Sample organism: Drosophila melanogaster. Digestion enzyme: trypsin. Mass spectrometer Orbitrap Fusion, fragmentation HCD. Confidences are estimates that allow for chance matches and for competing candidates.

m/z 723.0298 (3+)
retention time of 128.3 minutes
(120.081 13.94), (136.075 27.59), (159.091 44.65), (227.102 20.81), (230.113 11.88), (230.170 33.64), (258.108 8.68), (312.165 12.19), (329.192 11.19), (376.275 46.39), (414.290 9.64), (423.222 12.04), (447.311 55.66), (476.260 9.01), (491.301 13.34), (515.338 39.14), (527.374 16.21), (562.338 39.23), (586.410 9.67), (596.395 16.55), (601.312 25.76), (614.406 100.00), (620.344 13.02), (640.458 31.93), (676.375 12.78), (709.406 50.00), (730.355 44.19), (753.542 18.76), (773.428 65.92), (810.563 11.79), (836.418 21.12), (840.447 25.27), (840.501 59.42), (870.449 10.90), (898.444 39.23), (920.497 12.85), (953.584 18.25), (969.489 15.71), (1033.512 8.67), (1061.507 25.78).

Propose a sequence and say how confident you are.
[+229.1629]-QAGDEPAYWFPSLFPGR (prob. 99%)

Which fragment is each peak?
- 773.43: y7
- 159.09: imm(W)
- 730.36: b5
- 898.44: b7
- 230.17: tag ion
- 136.08: imm(Y)
- 1061.51: b8
- 601.31: b4
- 120.08: imm(F)
- 920.50: y8
- 676.38: y6
- 312.17: y3-NH3
- 329.19: y3
- 870.45: a7
- 476.26: y4
- 1033.51: a8